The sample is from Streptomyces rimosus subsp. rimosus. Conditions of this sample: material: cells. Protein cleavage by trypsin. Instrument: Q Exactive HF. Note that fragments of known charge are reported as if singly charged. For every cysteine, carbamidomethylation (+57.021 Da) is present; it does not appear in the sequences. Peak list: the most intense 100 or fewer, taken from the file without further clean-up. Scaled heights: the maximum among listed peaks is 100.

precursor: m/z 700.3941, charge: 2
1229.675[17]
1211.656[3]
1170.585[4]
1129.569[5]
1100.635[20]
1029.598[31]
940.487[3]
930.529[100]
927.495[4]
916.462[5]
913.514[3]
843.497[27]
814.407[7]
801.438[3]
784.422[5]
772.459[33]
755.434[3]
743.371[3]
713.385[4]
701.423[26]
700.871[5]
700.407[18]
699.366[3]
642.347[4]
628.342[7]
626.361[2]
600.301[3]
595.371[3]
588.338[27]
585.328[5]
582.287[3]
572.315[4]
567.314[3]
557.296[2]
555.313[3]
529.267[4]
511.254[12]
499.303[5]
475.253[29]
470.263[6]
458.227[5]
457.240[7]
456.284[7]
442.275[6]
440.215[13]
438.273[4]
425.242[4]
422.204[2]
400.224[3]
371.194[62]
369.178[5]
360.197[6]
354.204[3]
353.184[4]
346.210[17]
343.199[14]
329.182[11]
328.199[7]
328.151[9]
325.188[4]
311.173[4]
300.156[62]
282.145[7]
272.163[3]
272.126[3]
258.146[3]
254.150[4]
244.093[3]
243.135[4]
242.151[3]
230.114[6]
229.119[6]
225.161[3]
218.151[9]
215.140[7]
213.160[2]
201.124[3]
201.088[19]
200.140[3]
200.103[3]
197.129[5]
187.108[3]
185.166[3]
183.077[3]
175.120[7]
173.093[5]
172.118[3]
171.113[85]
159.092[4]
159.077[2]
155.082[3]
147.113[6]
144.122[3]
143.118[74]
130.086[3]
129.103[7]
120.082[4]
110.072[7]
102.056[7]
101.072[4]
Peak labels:
ion	m/z
y_1	147.113
y_2	218.151
y_3	346.210
y_4	475.253
y_5	588.338
y_7	772.459
y_8	843.497
y_9	930.529
y_10	1029.598
y_11	1100.635
y_12	1229.675
b_2	171.113
b_3	300.156
b_4	371.194
b_5	470.263
b_6	557.296
y_1-18	129.103
y_1-17	130.086
y_2-18	200.140
y_2-17	201.124
y_3-18	328.199
y_3-17	329.182
y_4-18	457.240
y_4-17	458.227
y_7-17	755.434
b_3-18	282.145
b_4-18	353.184
a_2	143.118
a_3	272.163
a_4	343.199
SA internal	159.077
EA-28 internal	173.093
EA-18 internal	183.077
VS internal	187.108
QA internal	200.103
EA internal	201.088
LE-28 internal	215.140
VE internal	229.119
SAA internal	230.114
LE internal	243.135
AVS internal	258.146
imm Q	101.072
imm E	102.056
a_2 isotope	144.122
b_2 isotope	172.118
Peptide call: AVEAVSAALLEQAK
Chance of being right: 0.99
Modifications: none
Theoretical neutral mass: 1398.7718 Da
Precursor error: +1.3 ppm
Matched intensity: 73%
Backbone bonds with an ion: 11 of 13
From protein: Chaperonin GroEL (groL1, A0ABY3Z162)
Position in protein: 122-135
Taxon: Streptomyces rimosus